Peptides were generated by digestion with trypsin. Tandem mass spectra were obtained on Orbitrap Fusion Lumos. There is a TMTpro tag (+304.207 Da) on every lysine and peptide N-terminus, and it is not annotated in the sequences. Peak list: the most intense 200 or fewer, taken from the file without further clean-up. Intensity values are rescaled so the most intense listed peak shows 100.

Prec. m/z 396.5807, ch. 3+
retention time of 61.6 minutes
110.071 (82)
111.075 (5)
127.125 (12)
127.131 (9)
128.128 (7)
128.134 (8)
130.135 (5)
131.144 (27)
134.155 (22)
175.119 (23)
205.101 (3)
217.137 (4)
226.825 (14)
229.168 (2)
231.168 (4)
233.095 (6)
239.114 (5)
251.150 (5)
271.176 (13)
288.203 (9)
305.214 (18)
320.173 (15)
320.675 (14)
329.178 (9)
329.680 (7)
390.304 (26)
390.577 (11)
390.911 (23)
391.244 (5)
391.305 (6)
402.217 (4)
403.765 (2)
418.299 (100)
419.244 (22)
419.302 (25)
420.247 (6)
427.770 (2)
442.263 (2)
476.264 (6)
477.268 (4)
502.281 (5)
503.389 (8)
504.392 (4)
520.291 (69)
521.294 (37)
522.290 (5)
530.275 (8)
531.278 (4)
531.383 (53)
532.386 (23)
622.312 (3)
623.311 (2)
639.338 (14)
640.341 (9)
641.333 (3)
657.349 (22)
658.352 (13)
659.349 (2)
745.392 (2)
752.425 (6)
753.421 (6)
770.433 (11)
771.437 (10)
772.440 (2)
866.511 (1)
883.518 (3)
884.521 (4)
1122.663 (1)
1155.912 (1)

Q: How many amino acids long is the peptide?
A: Residues: 7.

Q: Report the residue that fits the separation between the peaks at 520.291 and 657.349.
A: It works out to 137.058, which fits histidine (H) (residue mass 137.059).

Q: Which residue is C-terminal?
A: Arginine, symbol R.

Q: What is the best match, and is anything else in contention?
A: LLHTMLR
Reliability: 99%
Also possible: none

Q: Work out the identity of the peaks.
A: 110.071 = immonium H, 111.075 = immonium H M+1, 127.125 = reporter ion, 127.131 = reporter ion, 128.128 = reporter ion, 128.134 = reporter ion, 130.135 = reporter ion, 131.144 = reporter ion, 134.155 = reporter ion, 175.119 = y(1), 205.101 = int. TM-28, 233.095 = int. TM, 239.114 = int. HT, 251.150 = int. LH, 271.176 = y(2)-17, 288.203 = y(2), 305.214 = tag ion, 320.173 = y(5)-18^2, 329.178 = y(5)^2, 329.680 = y(5)^2 M+1, 390.304 = a(1), 390.577 = parent-18^3, 402.217 = y(3)-17, 418.299 = b(1), 419.244 = y(3), 419.302 = b(1) M+1, 420.247 = y(3) M+1, 502.281 = y(4)-18, 503.389 = a(2), 504.392 = a(2) M+1, 520.291 = y(4), 521.294 = y(4) M+1, 531.383 = b(2), 532.386 = b(2) M+1, 639.338 = y(5)-18, 640.341 = y(5)-18 M+1, 657.349 = y(5), 658.352 = y(5) M+1, 659.349 = y(5) M+2, 752.425 = y(6)-18, 770.433 = y(6), 771.437 = y(6) M+1, 772.440 = y(6) M+2

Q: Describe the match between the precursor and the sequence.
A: Using the theoretical m/z of 396.5800, one obtains an error of +1.8 ppm.

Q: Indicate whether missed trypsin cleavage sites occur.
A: Zero missed sites.